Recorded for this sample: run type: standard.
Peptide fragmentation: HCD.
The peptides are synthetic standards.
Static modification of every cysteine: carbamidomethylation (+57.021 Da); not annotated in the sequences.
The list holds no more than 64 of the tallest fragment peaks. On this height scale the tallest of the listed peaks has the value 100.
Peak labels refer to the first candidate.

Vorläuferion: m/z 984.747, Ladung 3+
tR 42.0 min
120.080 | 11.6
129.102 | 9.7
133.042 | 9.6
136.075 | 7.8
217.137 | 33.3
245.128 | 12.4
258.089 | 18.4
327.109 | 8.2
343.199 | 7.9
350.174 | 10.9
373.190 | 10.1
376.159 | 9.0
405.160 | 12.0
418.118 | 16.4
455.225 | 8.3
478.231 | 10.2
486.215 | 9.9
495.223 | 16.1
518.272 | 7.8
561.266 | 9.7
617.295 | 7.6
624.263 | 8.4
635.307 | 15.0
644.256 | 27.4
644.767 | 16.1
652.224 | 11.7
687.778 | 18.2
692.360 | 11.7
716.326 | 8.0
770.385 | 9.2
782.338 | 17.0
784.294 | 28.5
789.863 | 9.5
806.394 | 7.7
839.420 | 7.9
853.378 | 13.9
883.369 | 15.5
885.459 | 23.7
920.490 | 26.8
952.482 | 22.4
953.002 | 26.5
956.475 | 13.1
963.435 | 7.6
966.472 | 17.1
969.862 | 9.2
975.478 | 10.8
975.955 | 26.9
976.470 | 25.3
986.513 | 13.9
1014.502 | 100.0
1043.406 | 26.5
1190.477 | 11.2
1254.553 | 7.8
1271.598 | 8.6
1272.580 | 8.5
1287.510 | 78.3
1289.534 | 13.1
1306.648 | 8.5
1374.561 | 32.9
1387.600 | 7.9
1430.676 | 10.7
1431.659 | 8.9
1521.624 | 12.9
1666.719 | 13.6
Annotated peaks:
495.223  y_4+
624.263  y_5+
784.294  y_6+
883.369  y_7+
1043.406  y_8+
1190.477  y_9+
1287.510  y_10+
644.256  y_10++
1374.561  y_11+
687.778  y_11++
1521.624  y_12+
969.862  y_15++
245.128  b_2+
373.190  b_3+
885.459  b_7+
1014.502  b_8+
1271.598  b_10+
716.326  b_11++
129.102  y_1-H2O+
455.225  b_4-NH3+
1254.553  b_10-NH3+
217.137  a_2+
986.513  a_8+
258.089  internal PC
405.160  internal PFC
418.118  internal PCC
652.224  internal PCCFS
120.080  immonium F
133.042  immonium C(cam)
Ranking:
#1 MIQVRQEEPCCFSPFCVCESCTK [0.99]
Modified residues: only the fixed ones
Monoisotopic mass: 2951.2203 Da
Neutral mass: 2951.219 Da
Order not fixed by the main ion series: M1-I2, V4-E7, P9-C10, S20-K23